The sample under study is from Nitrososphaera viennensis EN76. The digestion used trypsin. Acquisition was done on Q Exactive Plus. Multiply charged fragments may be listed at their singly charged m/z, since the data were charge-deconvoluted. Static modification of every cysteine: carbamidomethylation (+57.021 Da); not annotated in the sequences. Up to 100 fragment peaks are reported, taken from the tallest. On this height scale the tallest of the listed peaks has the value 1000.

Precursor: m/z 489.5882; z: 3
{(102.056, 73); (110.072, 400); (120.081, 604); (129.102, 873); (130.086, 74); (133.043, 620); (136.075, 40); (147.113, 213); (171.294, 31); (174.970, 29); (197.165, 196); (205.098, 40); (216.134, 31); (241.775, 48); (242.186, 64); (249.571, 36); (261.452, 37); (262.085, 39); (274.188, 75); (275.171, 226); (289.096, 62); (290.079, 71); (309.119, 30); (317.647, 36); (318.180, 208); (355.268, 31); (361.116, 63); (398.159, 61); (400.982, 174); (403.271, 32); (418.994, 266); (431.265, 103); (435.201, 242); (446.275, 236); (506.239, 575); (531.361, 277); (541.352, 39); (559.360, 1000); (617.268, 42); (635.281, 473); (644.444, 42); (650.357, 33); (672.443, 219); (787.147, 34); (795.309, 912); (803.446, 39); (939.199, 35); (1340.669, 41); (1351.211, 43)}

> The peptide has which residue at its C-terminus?
K, that is, lysine.

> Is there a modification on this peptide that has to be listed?
No, none to report.

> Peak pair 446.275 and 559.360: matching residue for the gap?
The observed gap, 113.085, agrees with the residue mass of leucine or isoleucine (L/I), 113.084.

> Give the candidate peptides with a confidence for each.
KLGFLICEACGAK
Chance of being right: 99%

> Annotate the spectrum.
147.113 [y1]; 275.171 [y3]; 435.201 [y4]; 506.239 [y5]; 635.281 [y6]; 795.309 [y7]; 398.159 [y7++]; 242.186 [b2]; 446.275 [b4]; 559.360 [b5]; 672.443 [b6]; 129.102 [y1-H2O]; 130.086 [y1-NH3]; 617.268 [y6-H2O]; 541.352 [b5-H2O]; 531.361 [a5]; 644.444 [a6]; 205.098 [GF internal]; 262.085 [CE-CO internal]; 289.096 [ACG internal]; 290.079 [CE internal]; 318.180 [LGF internal]; 361.116 [CEA internal]; 431.265 [LGFL internal]; 102.056 [imm(E)]; 120.081 [imm(F)]; 133.043 [imm(C(cam))]